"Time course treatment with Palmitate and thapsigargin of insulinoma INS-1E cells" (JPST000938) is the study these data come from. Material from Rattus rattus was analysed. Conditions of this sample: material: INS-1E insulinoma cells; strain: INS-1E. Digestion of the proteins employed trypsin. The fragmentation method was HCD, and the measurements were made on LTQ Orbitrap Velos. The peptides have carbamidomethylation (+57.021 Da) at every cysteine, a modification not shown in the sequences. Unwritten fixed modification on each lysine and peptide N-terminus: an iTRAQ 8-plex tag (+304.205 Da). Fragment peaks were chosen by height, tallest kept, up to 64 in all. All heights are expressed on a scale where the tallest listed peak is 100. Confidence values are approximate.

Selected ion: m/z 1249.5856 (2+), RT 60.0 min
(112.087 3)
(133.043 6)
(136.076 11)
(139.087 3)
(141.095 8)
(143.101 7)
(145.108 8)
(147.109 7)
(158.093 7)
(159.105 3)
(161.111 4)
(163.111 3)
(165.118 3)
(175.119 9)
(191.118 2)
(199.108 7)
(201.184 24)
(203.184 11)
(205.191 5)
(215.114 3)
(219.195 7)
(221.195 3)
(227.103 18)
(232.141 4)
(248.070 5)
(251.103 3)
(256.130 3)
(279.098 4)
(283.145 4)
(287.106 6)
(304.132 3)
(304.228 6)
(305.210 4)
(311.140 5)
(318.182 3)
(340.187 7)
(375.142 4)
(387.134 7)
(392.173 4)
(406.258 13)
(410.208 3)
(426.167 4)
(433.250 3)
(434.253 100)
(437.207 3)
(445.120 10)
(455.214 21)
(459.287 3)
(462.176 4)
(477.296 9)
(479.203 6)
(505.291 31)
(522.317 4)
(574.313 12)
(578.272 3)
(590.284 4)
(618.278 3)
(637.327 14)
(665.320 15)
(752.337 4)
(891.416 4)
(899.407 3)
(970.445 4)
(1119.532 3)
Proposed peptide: EACPELDYFVAFSSVSCGR - firm
PTMs: only the fixed ones; Molecular formula: C102[13C]7H164N27[15N]O35S2; Explained intensity: 70%; Cleavages seen: 13 of 18; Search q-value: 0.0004; Observed mass: 2497.157 Da
Fragment ions: 112.087: immonium R-NH3 | 133.043: immonium C(cam) | 136.076: immonium Y | 158.093: y1-NH3 | 175.119: y1 | 199.108: PE-CO internal | 215.114: y2-NH3 | 227.103: PE internal | 232.141: y2 | 248.070: SC internal | 251.103: DY-CO internal | 279.098: DY internal | 283.145: YF-CO internal | 305.210: intact tag | 311.140: YF internal | 318.182: FVA internal | 340.187: PEL internal | 375.142: y3-NH3 | 387.134: CPE internal | 392.173: y3 | 406.258: a1 | 410.208: YFV internal | 426.167: DYF internal | 434.253: b1 | 455.214: PELD internal | 462.176: y4-NH3 | 477.296: a2 | 479.203: y4 | 505.291: b2 | 578.272: y5 | 618.278: PELDY internal | 637.327: a3 | 665.320: b3 | 752.337: y7 | 891.416: b5 | 899.407: y8 | 970.445: y9 | 1119.532: b7